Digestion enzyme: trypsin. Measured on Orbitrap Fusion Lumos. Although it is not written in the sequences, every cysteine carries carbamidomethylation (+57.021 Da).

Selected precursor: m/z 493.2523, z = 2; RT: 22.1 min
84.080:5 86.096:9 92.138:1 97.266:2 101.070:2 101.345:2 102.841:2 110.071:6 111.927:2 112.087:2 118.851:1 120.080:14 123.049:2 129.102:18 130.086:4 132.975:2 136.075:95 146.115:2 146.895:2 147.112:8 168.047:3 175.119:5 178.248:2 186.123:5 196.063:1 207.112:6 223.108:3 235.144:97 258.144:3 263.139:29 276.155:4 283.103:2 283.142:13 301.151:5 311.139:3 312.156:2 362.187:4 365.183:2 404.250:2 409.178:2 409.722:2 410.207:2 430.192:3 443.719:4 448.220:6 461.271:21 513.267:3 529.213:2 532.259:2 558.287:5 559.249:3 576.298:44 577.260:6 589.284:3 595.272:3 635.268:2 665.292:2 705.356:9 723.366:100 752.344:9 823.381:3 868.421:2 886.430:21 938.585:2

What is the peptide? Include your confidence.
VYFDGKEK
Estimated confidence: confident, 99%

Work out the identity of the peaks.
  147.112 y1
  276.155 y2
  404.250 y3
  461.271 y4
  576.298 y5
  723.366 y6
  362.187 y6(2+)
  886.430 y7
  443.719 y7(2+)
  263.139 b2
  410.207 b3
  129.102 y1-H2O
  130.086 y1-NH3
  258.144 y2-H2O
  558.287 y5-H2O
  705.356 y6-H2O
  868.421 y7-H2O
  235.144 a2
  186.123 internal-GK
  283.142 internal-YF-CO
  301.151 internal-DGK
  311.139 internal-YF
  430.192 internal-DGKE
  448.220 internal-FDGK
  84.080 imm. K-NH3
  120.080 imm. F
  136.075 imm. Y

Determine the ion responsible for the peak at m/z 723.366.
mz=723.366; ion=y6; description=the last 6 residues (FDGKEK), charge 1+

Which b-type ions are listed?
b2 and b3.